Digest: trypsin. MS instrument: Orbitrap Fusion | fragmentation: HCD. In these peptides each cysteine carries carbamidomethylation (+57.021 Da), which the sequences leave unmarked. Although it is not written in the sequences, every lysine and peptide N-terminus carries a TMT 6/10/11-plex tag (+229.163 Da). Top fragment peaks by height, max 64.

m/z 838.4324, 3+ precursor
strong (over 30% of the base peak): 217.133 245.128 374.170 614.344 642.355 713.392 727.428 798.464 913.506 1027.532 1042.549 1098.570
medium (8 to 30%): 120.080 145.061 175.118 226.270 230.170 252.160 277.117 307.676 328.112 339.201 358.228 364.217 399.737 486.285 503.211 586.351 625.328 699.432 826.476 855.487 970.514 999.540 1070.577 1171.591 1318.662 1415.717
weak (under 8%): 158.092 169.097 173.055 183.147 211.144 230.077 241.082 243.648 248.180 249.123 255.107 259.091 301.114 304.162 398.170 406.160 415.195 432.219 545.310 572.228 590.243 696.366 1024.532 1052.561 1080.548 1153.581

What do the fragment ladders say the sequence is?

Precursor m/z = 838.4324, charge = 3+, neutral mass = 2512.275 Da.

The y ions, taken from the C-terminus, build up from water plus a proton (19.018):
y1 175.118: +156.100 = R
y2 304.162: +129.044 = E
y3 432.219: +128.057 = Q
y5 642.355: +210.136 = a mass that would fit L/I + P
y6 713.392: +71.037 = A
y7 826.476: +113.084 = L/I
y8 913.506: +87.030 = S
y9 1042.549: +129.043 = E
y10 1171.591: +129.042 = E
y11 1318.662: +147.071 = F
y12 1415.717: +97.055 = P
MH+ exceeds the last y ion by 1097.57, corresponding to unidentified residues

b series | from N-terminus | start H+ (1.007):
b1 358.228: +357.221 = Q with the terminal +229.16
b2 486.285: +128.057 = Q
b3 614.344: +128.059 = Q
b4 727.428: +113.084 = L/I
b5 798.464: +71.036 = A
b6 855.487: +57.023 = G
b7 970.514: +115.027 = perhaps D
b8 1027.532: +57.018 = G
b9 1098.570: +71.038 = A

What the steps support is QQQLAG<gap 115.027>GAPFEESLA<gap 210.136>QER; they leave the rest open. Any L could be I.

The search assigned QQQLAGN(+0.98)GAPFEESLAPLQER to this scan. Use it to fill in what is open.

Gap 115.027 -> N(+0.98) (115.027)
Gap 210.136 -> PL (210.137)
Whole peptide: calculated 2512.276 Da, measured 2512.275.

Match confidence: 99%
Labelled peaks:
120.08,immonium F
145.06,internal GN(+0.98)-CO
158.09,y1-NH3
169.10,internal AP
173.06,internal GN(+0.98)
175.12,y1
183.15,internal PL-CO
211.14,internal PL
217.13,internal PF-CO
230.08,internal GN(+0.98)G
230.17,tag ion
241.08,internal EE-H2O
245.13,internal PF
249.12,internal FE-CO
259.09,internal EE
277.12,internal FE
301.11,internal AGN(+0.98)G
304.16,y2
339.20,internal PLQ
358.23,b1
374.17,internal PFE
406.16,internal FEE
415.20,y3-NH3
432.22,y3
486.29,b2
503.21,internal PFEE
586.35,a3
590.24,internal PFEES
614.34,b3
625.33,y5-NH3
642.36,y5
696.37,y6-NH3
699.43,a4
713.39,y6
727.43,b4
798.46,b5
826.48,y7
855.49,b6
913.51,y8
970.51,b7
999.54,a8
1024.53,y9-H2O
1027.53,b8
1042.55,y9
1070.58,a9
1098.57,b9
1153.58,y10-H2O
1171.59,y10
1318.66,y11
1415.72,y12